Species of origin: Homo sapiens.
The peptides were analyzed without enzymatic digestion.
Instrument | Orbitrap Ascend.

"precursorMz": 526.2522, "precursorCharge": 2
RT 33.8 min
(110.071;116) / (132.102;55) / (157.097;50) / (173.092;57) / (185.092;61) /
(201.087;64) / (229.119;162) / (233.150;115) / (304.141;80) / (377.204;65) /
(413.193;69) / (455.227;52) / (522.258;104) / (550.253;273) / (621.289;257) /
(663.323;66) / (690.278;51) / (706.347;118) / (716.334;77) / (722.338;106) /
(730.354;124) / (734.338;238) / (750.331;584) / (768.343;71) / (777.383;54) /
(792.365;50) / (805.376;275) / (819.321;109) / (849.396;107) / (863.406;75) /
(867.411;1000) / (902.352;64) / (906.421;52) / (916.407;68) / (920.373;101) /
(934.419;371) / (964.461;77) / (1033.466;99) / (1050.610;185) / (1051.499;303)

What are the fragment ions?
* 455.23 = y4
* 730.35 = y6
* 867.41 = y7
* 964.46 = y8
* 185.09 = b2
* 734.34 = b6
* 805.38 = b7
* 934.42 = b8
* 229.12 = y2-H2O
* 849.40 = y7-H2O
* 304.14 = b3-H2O
* 716.33 = b6-H2O
* 916.41 = b8-H2O
* 157.10 = a2
* 706.35 = a6
* 777.38 = a7
* 906.42 = a8
* 1051.50 = precursor
* 173.09 = int. AE-CO
* 201.09 = int. AE
* 413.19 = int. HFQ
* 550.25 = int. HFQH
* 110.07 = immonium H

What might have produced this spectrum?
1. SPHFQHAEV: 0.99